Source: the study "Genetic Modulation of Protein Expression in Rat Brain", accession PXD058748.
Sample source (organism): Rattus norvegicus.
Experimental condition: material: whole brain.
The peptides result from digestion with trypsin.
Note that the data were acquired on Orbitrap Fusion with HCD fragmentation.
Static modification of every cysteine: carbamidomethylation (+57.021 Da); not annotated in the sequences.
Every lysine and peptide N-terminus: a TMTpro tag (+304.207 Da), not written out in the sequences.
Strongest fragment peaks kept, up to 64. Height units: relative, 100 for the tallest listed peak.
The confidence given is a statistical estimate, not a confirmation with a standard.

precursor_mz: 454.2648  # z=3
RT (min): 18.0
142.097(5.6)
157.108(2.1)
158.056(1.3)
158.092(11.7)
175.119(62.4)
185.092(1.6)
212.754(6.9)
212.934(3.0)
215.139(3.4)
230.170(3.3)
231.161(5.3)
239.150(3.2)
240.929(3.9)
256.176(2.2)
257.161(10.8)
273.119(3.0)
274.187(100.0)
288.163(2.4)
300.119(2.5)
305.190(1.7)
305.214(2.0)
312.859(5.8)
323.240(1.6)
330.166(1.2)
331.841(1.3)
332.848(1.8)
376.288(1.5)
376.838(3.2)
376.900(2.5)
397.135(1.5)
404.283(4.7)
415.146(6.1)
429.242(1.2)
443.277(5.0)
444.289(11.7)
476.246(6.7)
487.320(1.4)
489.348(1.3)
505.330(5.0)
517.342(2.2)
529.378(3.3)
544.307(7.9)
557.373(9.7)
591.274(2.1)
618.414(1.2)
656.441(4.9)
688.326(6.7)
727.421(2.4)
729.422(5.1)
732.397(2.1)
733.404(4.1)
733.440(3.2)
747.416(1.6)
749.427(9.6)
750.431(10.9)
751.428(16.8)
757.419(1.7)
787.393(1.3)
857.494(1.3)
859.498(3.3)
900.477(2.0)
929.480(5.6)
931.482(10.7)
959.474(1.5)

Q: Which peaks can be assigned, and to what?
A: 175.119 y1 +R, 274.187 y2 +V, 476.246 y4 +SD, 591.274 y5 +D, 688.326 y6 +P, 787.393 y7 +V, 900.477 y8 +L, 231.161 b1 2+ +R, 443.277 b5 2+, 544.307 b7 2+ +SD, 157.108 y1-H2O, 158.092 y1-NH3, 256.176 y2-H2O, 257.161 y2-NH3, 557.373 b2-NH3, 656.441 b3-NH3, 300.119 int PDS, 415.146 int PDSD, 305.214 cleaved tag

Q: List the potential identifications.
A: RLVPDSDVR [fairly confident, 90%]

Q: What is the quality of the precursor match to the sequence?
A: That is an error of -5.1 ppm, since the calculated m/z is 454.2671.

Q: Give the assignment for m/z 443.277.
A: m/z 443.277 is due to b5 2+, that is, the first 5 residues (RLVPD), charge 2+.